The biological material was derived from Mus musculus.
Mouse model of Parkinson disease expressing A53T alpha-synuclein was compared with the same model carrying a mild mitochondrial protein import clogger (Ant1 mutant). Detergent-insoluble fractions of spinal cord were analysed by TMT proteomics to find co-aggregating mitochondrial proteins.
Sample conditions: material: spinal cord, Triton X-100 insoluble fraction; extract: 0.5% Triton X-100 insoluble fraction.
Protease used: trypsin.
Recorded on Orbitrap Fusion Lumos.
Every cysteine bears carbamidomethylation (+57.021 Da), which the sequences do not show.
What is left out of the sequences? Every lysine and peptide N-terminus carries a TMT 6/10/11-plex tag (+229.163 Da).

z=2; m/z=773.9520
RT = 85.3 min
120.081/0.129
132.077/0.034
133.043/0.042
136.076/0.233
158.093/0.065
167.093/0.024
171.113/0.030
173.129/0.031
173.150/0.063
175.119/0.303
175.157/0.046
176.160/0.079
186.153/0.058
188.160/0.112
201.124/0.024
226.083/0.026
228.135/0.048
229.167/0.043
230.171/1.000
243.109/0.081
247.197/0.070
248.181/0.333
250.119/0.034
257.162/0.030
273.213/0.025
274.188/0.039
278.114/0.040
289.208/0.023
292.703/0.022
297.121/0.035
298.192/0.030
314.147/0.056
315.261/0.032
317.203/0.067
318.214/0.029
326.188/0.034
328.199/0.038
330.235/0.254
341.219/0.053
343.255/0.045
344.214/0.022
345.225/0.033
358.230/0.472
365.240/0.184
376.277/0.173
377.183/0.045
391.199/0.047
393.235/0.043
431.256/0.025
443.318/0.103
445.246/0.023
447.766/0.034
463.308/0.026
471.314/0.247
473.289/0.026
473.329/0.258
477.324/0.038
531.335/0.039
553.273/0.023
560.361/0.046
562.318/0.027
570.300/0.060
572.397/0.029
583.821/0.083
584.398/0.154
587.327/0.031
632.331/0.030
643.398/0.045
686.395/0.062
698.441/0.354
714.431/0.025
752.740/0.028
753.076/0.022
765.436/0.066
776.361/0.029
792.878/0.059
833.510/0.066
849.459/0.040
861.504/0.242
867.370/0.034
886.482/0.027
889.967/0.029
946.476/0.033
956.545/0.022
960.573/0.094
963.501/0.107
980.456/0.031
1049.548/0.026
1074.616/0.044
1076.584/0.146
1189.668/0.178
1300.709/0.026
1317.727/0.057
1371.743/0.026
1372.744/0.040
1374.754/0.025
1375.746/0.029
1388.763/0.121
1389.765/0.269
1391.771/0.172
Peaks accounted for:
* 175.12 = y1 +R
* 274.19 = y2 +V
* 345.23 = y3 +A
* 473.29 = y4 +Q
* 587.33 = y5 +N
* 686.40 = y6 +V
* 849.46 = y7 +Y
* 963.50 = y8 +N
* 1076.58 = y9 +L
* 1189.67 = y10 +I
* 358.23 = b1 +Q
* 471.31 = b2 +I
* 584.40 = b3 +L
* 698.44 = b4 +N
* 861.50 = b5 +Y
* 960.57 = b6 +V
* 1074.62 = b7 +N
* 158.09 = y1-17
* 257.16 = y2-17
* 328.20 = y3-17
* 570.30 = y5-17
* 946.48 = y8-17
* 330.24 = a1
* 443.32 = a2
* 833.51 = a5
* 765.44 = precursor-17(2+)
* 314.15 = internal NQA
* 341.22 = internal ILN
* 377.18 = internal NYV
* 391.20 = internal LNY
* 136.08 = immonium Y
* 230.17 = intact tag
Potential peptides:
#1 QILNYVNQAVR, almost certain, 99%
Mods: only the fixed ones; Precursor mass error: +4.2 ppm; Matched intensity: 55%; Bond coverage: 10 of 10; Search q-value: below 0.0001; Protein: Rho guanine nucleotide exchange factor 12 (Arhgef12, Q8R4H2); Position in protein: 969-979; Observed mass: 1545.889 Da; Order taken from the database: none